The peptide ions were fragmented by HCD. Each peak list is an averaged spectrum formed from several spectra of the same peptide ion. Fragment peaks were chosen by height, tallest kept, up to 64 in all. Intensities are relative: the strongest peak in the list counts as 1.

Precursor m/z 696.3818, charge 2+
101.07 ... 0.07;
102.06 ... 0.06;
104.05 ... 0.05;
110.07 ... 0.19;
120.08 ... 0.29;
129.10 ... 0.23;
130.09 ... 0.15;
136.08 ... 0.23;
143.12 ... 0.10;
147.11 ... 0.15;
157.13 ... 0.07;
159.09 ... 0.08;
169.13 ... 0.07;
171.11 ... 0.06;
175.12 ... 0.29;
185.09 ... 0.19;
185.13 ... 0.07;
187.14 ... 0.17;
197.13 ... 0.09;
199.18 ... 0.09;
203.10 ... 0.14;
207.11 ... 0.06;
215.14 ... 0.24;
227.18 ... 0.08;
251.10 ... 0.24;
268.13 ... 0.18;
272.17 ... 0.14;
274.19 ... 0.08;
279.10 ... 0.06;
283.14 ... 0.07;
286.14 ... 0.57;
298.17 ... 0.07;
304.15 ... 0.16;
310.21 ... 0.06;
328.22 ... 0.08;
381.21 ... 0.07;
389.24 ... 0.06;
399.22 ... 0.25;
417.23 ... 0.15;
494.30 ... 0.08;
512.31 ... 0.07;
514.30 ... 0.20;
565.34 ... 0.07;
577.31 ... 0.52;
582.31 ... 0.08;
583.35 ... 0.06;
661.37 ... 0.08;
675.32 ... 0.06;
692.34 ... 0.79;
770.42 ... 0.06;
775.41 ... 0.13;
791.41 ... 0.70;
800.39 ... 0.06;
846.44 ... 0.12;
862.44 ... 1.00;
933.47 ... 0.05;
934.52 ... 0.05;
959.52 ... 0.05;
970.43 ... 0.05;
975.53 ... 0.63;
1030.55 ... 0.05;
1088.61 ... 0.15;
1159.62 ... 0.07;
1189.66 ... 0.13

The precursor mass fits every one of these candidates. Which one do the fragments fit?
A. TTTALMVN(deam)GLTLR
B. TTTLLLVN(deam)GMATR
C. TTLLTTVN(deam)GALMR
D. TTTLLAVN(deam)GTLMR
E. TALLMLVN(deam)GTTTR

TTTLLAVN(deam)GTLMR, candidate D. b and y ions with a match: 6 for A, 8 for B, 5 for C, 11 for D and 2 for E.

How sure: confident, 99%
Ions assigned:
imm M 104.05
internal AV-CO 143.12
internal LA-CO 157.13
internal AV 171.11
y1 175.12
b2-H2O 185.09
internal LA 185.13
internal TL-CO 187.14
internal TL-H2O 197.13
internal LL-CO 199.18
b2 203.10
internal TL 215.14
internal LL 227.18
b3-H2O 286.14
b3 304.15
internal TLL-H2O 310.21
internal TLL 328.22
a4 389.24
b4-H2O 399.22
b4 417.23
b5-H2O 512.31
y5 577.31
b6-H2O 583.35
y6-NH3 675.32
y6 692.34
y7 791.41
y8 862.44
y9 975.53
y10 1088.61
y11 1189.66